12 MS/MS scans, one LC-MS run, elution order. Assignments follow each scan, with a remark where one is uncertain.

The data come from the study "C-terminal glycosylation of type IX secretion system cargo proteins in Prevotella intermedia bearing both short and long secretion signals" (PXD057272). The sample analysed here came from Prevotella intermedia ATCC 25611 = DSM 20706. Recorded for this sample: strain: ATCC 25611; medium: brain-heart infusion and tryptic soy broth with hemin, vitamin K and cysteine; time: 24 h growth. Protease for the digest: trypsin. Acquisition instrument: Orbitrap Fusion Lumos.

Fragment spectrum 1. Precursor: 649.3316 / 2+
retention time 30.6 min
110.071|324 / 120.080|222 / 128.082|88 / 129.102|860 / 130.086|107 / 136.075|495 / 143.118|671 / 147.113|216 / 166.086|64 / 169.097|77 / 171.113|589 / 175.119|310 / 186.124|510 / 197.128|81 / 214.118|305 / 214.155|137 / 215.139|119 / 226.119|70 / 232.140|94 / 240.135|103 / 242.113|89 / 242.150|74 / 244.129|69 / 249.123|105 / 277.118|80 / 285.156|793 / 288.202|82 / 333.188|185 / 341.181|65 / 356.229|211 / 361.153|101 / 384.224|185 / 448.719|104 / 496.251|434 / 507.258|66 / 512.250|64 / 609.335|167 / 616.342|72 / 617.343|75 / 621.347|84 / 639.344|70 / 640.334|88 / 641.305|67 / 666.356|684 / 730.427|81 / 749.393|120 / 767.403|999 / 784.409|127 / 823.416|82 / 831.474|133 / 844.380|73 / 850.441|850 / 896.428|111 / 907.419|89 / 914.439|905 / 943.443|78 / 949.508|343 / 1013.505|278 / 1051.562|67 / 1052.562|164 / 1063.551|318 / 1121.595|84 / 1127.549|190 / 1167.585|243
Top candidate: AVNVM(ox)TGIYTGR 0.99
Bond coverage: 10 of 11; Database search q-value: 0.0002; Taxon: Prevotella intermedia; Termini: one end was not made by the enzyme
What each peak is: imm. Y = 136.08; a2+ = 143.12; b2+ = 171.11; y1+ = 175.12; int. VN-CO = 186.12; int. VN = 214.12; y2+ = 232.14; b3+ = 285.16; y3+ = 333.19; a4+ = 356.23; int. NVM(ox) = 361.15; b4+ = 384.22; y8-H2O++ = 448.72; y4+ = 496.25; y9++ = 507.26; y5+ = 609.34; y6+ = 666.36; y7-H2O+ = 749.39; y7+ = 767.40; y8-CH4SO+ = 850.44; y8-H2O+ = 896.43; y8+ = 914.44; y9-CH4SO+ = 949.51; y9+ = 1013.51; y10-CH4SO+ = 1063.55; y10+ = 1127.55

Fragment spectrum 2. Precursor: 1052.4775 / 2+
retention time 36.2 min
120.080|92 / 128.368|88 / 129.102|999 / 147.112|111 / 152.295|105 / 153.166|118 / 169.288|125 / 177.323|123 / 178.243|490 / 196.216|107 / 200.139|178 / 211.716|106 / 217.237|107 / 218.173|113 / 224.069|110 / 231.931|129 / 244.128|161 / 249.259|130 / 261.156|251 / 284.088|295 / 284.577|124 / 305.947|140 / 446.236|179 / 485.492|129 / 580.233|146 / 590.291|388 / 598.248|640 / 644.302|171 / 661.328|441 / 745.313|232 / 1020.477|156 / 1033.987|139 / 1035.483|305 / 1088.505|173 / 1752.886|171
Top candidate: D(-h2o)GEAKDFFLM(ox)QYAGSNANK 0.20; DGE(-h2o)AKDFFLM(ox)QYAGSNANK 0.15
What each peak is (best match): imm. F = 120.08; y1-H2O+ = 129.10; y1+ = 147.11; int. AK = 200.14; y2-NH3+ = 244.13; y2+ = 261.16; b3+ = 284.09; y4+ = 446.24; b6-H2O+ = 580.23; y6+ = 590.29; b6+ = 598.25; y7-NH3+ = 644.30; y7+ = 661.33; b7+ = 745.31; parent-CH4SO++ = 1020.48; y10-CH4SO+ = 1035.48; b10-CH4SO+ = 1088.51

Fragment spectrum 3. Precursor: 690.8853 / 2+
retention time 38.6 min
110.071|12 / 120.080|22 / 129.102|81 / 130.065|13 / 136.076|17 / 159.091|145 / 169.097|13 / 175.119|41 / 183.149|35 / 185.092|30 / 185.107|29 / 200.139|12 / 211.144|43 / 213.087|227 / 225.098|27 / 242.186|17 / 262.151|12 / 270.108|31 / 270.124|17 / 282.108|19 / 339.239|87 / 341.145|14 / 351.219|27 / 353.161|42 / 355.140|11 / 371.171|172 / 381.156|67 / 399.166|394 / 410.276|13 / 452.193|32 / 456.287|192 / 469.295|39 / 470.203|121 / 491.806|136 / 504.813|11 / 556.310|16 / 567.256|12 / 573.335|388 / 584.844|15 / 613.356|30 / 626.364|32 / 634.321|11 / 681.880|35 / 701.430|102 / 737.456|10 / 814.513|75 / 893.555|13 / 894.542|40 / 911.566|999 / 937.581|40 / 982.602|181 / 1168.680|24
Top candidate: no peptide assigned

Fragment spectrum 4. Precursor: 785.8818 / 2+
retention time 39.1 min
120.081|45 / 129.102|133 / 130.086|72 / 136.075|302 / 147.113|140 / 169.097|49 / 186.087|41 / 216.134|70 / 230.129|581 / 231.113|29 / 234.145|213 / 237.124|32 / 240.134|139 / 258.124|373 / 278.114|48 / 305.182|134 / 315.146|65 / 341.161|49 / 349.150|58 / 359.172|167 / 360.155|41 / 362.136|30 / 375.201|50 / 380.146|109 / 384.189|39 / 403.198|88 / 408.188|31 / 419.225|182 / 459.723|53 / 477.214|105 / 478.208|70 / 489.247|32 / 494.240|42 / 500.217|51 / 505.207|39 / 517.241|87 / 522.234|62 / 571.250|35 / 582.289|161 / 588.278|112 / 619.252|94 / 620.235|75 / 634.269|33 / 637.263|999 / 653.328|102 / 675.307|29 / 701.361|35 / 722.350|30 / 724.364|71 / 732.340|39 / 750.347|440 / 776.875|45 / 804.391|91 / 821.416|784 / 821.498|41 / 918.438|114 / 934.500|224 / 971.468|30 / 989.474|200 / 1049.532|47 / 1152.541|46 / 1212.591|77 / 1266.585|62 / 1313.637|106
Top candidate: QFT(-h2o)YDIPAAYNASK 0.25
What each peak is: imm. F = 120.08; y1-H2O+ = 129.10; y1-NH3+ = 130.09; imm. Y = 136.08; y1+ = 147.11; int. PA = 169.10; int. NA = 186.09; y2-H2O+ = 216.13; int. FT(-h2o) = 231.11; y2+ = 234.15; int. PAA = 240.13; b2-H2O+ = 258.12; int. YN = 278.11; y3+ = 305.18; b3-H2O+ = 341.16; int. AYN = 349.15; b3+ = 359.17; int. T(-h2o)YD = 362.14; int. PAAY = 403.20; y4+ = 419.23; a4+ = 494.24; b4-NH3+ = 505.21; int. PAAYN = 517.24; b4+ = 522.23; y5+ = 582.29; int. PAAYNA = 588.28; b5-H2O+ = 619.25; b5-NH3+ = 620.24; b5+ = 637.26; y6+ = 653.33; a6+ = 722.35; y7+ = 724.36; b6-H2O+ = 732.34; b6+ = 750.35; parent-H2O++ = 776.88; y8-NH3+ = 804.39; y8+ = 821.42; b8+ = 918.44; y9+ = 934.50; b9-H2O+ = 971.47; b9+ = 989.47; y10+ = 1049.53; b10+ = 1152.54; y11+ = 1212.59; b11+ = 1266.59

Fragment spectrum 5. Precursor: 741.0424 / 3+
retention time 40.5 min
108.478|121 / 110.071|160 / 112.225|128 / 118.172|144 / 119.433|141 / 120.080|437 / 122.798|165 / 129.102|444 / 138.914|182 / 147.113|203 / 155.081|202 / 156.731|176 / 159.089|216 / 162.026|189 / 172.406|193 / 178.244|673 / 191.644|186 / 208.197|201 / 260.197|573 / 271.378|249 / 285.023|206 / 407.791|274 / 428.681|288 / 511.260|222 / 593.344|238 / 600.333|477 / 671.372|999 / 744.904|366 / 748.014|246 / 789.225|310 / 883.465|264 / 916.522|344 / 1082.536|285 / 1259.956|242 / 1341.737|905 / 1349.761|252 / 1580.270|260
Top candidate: IGN(deam)GNEFFPGASISTKPQDLK 0.75; IGNGN(deam)EFFPGASISTKPQDLK 0.15
What each peak is (best match): imm. F = 120.08; y1-H2O+ = 129.10; y1+ = 147.11; y2+ = 260.20; y5+ = 600.33; y13++ = 671.37; y14++ = 744.90; y8+ = 916.52; y13+ = 1341.74

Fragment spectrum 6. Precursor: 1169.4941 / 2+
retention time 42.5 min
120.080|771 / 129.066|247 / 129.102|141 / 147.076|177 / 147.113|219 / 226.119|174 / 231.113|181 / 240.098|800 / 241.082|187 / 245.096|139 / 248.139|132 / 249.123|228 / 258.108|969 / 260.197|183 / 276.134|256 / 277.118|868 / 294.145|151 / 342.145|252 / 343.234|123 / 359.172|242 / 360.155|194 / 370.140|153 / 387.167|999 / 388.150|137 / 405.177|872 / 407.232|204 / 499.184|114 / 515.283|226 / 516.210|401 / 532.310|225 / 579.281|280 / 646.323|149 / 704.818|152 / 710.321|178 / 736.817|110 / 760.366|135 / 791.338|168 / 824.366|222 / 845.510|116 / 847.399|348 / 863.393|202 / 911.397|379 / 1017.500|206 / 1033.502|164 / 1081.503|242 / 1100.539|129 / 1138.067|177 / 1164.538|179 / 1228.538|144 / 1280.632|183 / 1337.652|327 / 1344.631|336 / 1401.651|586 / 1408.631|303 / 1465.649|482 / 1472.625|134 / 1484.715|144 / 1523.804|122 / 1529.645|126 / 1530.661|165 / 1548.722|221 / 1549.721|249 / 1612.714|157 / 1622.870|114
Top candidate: EQFEQFGPMM(diox)GLSNMGDM(ox)IK 0.50; EQFEQFGPM(diox)MGLSNMGDM(ox)IK 0.40
What each peak is (best match): imm. F = 120.08; y1-H2O+ = 129.10; y1+ = 147.11; b2-H2O+ = 240.10; b2-NH3+ = 241.08; int. QF-CO = 248.14; int. FE-CO = 249.12; b2+ = 258.11; y2+ = 260.20; int. QF = 276.13; int. FE = 277.12; y3-CH4SO+ = 343.23; b3-H2O+ = 387.17; b3-NH3+ = 388.15; b3+ = 405.18; y3+ = 407.23; y5-CH4SO+ = 515.28; b4-H2O+ = 516.21; y5+ = 579.28; y6-CH4SO+ = 646.32; y13-CH4SO++ = 704.82; y6+ = 710.32; y13++ = 736.82; y7-CH4SO+ = 760.37; b6-H2O+ = 791.34; y7+ = 824.37; y8-CH4SO+ = 847.40; y8+ = 911.40; y10-CH4SO+ = 1017.50; y10+ = 1081.50; y13-CH4SO+ = 1408.63; y14-CH4SO+ = 1465.65; y13+ = 1472.63; y14+ = 1529.65; y14+ iso1 = 1530.66; y15-CH4SO+ = 1612.71

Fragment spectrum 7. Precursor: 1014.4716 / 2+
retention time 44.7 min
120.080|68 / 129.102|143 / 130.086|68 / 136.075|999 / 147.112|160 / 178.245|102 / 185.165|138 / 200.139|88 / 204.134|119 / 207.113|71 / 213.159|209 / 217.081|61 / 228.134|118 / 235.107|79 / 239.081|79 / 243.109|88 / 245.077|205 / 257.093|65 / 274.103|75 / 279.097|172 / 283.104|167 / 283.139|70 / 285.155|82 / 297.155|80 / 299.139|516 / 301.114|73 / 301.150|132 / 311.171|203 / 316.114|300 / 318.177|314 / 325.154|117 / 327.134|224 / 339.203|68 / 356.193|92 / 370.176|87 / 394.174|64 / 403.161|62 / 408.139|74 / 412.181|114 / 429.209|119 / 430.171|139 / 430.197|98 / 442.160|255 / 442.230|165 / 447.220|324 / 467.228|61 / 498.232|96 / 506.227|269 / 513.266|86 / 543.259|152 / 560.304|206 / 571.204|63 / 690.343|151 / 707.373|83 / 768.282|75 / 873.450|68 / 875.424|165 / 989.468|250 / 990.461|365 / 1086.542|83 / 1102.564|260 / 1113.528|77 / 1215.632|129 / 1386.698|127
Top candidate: YYDEAGNLINGQ(-nh3)FIENGK 0.70
What each peak is: imm. F = 120.08; y1-H2O+ = 129.10; y1-NH3+ = 130.09; imm. Y = 136.08; y1+ = 147.11; int. NL-CO = 200.14; y2+ = 204.13; int. DE-CO = 217.08; int. NL = 228.13; int. AGN = 243.11; int. DE = 245.08; int. YD = 279.10; int. NGQ(-nh3) = 283.10; int. GNL = 285.16; a2+ = 299.14; int. ENG = 301.11; y3-NH3+ = 301.15; int. DEA = 316.11; y3+ = 318.18; b2+ = 327.13; int. AGNL = 356.19; int. YDE = 408.14; y4-H2O+ = 429.21; int. NGQ(-nh3)F = 430.17; y4-NH3+ = 430.20; b3+ = 442.16; y4+ = 447.22; y5+ = 560.30; b4+ = 571.20; y6-NH3+ = 690.34; y6+ = 707.37; y8+ = 875.42; y9+ = 989.47; y11+ = 1215.63; y13+ = 1386.70

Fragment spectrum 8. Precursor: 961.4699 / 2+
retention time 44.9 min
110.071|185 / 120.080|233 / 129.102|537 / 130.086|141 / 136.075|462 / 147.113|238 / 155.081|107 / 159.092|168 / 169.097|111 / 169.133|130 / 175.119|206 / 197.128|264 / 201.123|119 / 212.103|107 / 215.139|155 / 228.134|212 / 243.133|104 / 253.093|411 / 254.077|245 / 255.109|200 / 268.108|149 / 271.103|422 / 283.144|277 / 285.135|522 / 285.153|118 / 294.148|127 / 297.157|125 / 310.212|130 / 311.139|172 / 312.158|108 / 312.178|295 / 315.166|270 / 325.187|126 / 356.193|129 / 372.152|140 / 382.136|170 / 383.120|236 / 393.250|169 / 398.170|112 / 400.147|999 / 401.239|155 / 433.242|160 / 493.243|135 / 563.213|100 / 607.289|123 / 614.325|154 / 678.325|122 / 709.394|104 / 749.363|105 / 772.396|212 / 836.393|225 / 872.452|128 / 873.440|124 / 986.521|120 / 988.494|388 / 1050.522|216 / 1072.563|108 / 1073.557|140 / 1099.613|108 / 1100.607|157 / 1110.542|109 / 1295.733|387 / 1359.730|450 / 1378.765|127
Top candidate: (ac)-NNEYPVITISAANAQM(ox)K 0.75
What each peak is: y1-H2O+ = 129.10; y1-NH3+ = 130.09; imm. Y = 136.08; y1+ = 147.11; b2-H2O+ = 253.09; b2-NH3+ = 254.08; b2+ = 271.10; y2+ = 294.15; int. PVI = 310.21; a3+ = 372.15; b3-H2O+ = 382.14; b3-NH3+ = 383.12; b3+ = 400.15; y4+ = 493.24; b4+ = 563.21; y5+ = 607.29; y6-CH4SO+ = 614.33; y6+ = 678.33; y7+ = 749.36; y8-CH4SO+ = 772.40; y8+ = 836.39; y10-CH4SO+ = 986.52; y10+ = 1050.52; y11-CH4SO+ = 1099.61; y13-CH4SO+ = 1295.73; y13+ = 1359.73

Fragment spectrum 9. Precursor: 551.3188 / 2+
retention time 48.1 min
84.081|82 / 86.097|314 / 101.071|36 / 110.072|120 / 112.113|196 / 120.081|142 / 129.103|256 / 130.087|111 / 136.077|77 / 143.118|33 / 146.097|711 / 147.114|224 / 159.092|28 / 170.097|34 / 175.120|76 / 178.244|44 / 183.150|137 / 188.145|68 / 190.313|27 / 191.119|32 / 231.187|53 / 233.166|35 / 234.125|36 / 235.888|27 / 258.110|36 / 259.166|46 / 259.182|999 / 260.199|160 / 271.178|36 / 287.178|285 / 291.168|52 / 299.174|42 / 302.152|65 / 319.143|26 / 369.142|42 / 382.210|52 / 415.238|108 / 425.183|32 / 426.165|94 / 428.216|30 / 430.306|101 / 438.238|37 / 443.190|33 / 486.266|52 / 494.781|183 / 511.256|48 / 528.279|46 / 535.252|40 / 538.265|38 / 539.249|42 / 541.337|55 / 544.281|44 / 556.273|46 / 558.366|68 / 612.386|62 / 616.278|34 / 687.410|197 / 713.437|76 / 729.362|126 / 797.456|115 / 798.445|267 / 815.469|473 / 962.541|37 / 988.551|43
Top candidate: (+26)-IFQEQGIIK 0.65
What each peak is: imm. K-NH3 = 84.08; imm. L/I = 86.10; imm. Q = 101.07; a1+ = 112.11; imm. F = 120.08; y1-H2O+ = 129.10; y1-NH3+ = 130.09; y1+ = 147.11; int. QE = 258.11; a2+ = 259.18; y2+ = 260.20; b2+ = 287.18; int. QGI = 299.17; b3+ = 415.24; int. EQGI = 428.22; y4+ = 430.31; int. QEQG = 443.19; y5-NH3+ = 541.34; b4+ = 544.28; y5+ = 558.37; y6+ = 687.41; b6+ = 729.36; y7-H2O+ = 797.46; y7-NH3+ = 798.45; y7+ = 815.47; y8+ = 962.54

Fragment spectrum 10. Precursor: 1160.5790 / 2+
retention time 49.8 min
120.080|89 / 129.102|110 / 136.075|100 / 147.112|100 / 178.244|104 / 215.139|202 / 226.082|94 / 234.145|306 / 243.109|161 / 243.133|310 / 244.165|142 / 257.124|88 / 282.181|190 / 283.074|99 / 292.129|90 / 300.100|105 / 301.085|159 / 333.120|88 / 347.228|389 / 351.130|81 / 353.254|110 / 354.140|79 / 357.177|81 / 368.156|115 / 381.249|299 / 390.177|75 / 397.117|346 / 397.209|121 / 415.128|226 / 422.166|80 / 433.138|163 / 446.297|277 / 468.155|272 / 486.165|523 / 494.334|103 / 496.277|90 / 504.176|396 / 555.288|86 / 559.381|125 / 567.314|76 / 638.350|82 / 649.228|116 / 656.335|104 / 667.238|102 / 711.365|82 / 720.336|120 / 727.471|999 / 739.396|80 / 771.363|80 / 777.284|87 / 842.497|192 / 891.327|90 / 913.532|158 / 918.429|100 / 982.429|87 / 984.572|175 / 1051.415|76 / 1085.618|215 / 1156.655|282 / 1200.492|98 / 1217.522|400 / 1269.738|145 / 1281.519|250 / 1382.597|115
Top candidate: (ac)-EM(ox)NAYQQQLATAADPALVISK 0.80
What each peak is: y1-H2O+ = 129.10; imm. Y = 136.08; y1+ = 147.11; y2+ = 234.15; int. QQ = 257.12; int. PAL = 282.18; int. YQ = 292.13; b2-H2O+ = 301.09; int. M(ox)NA = 333.12; y3+ = 347.23; int. PALV = 381.25; int. DPAL = 397.21; b3-H2O+ = 415.13; b3+ = 433.14; y4+ = 446.30; b4-H2O+ = 486.17; int. PALVI = 494.33; b4+ = 504.18; y5+ = 559.38; b5-H2O+ = 649.23; b5+ = 667.24; y7+ = 727.47; b6-H2O+ = 777.28; y8+ = 842.50; y9+ = 913.53; y10+ = 984.57; b8+ = 1051.42; y11+ = 1085.62; y12+ = 1156.66; b10-H2O+ = 1217.52; y13+ = 1269.74

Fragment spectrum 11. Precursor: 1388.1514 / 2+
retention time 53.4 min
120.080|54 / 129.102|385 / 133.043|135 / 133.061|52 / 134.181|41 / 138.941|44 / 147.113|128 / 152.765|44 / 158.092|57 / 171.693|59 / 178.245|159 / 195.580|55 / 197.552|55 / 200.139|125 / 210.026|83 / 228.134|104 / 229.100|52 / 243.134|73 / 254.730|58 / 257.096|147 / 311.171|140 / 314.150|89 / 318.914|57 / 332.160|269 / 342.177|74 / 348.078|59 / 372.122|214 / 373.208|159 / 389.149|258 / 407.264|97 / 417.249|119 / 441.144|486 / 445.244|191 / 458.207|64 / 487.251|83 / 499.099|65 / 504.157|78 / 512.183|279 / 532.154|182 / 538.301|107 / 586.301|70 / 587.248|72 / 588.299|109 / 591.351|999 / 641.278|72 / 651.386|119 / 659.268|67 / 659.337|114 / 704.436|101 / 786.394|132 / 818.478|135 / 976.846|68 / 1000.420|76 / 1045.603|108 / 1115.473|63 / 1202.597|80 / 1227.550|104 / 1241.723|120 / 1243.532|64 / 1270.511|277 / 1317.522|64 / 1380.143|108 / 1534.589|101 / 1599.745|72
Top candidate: C(pyrocam)LDC(cam)AKPTC(cam)VEGC(cam)PVNINIPSFIK 0.40
What each peak is: imm. F = 120.08; y1-H2O+ = 129.10; imm. C(cam) = 133.04; y1+ = 147.11; a2+ = 229.10; b2+ = 257.10; int. PVN = 311.17; int. PSF-H2O = 314.15; int. PSF = 332.16; int. NIN = 342.18; b3+ = 372.12; int. LDC(cam) = 389.15; y3+ = 407.26; int. IPSF = 445.24; int. PTC(cam)V = 458.21; a4+ = 504.16; b4+ = 532.15; int. PVNIN = 538.30; int. PTC(cam)VE = 587.25; y5+ = 591.35; int. PVNINI = 651.39; y6+ = 704.44; y7+ = 818.48; y9+ = 1045.60; y21++ = 1202.60; y11+ = 1241.72; b11+ = 1317.52; b13+ = 1534.59

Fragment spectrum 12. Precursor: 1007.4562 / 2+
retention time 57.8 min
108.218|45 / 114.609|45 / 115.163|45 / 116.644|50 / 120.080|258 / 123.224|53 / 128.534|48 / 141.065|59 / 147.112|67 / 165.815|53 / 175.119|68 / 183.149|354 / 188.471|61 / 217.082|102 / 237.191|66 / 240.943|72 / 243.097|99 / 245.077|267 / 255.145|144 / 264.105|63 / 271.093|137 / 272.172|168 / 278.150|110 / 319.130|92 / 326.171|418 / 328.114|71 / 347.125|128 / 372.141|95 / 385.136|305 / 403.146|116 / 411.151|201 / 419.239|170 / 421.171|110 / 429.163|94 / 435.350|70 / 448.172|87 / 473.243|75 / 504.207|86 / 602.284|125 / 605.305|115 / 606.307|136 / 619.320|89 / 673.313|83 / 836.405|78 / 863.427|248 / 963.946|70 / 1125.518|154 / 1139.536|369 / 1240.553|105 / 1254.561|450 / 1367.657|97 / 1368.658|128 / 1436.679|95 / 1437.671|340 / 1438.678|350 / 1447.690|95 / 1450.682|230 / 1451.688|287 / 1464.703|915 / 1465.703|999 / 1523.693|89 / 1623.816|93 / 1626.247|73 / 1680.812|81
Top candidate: DETGFPLDFETE(me)GE(me)FPR 0.85
Bond coverage: 11 of 16; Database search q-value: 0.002
What each peak is: imm. F = 120.08; y1+ = 175.12; a2+ = 217.08; b2+ = 245.08; y2-NH3+ = 255.15; y2+ = 272.17; int. PLD = 326.17; b3-H2O+ = 328.11; b4-H2O+ = 385.14; b4+ = 403.15; y3+ = 419.24; int. PLDFE = 602.28; y5+ = 619.32; y7+ = 863.43; y9+ = 1139.54; y10+ = 1254.56; y11+ = 1367.66; y11+ iso1 = 1368.66; y12+ = 1464.70; y12+ iso1 = 1465.70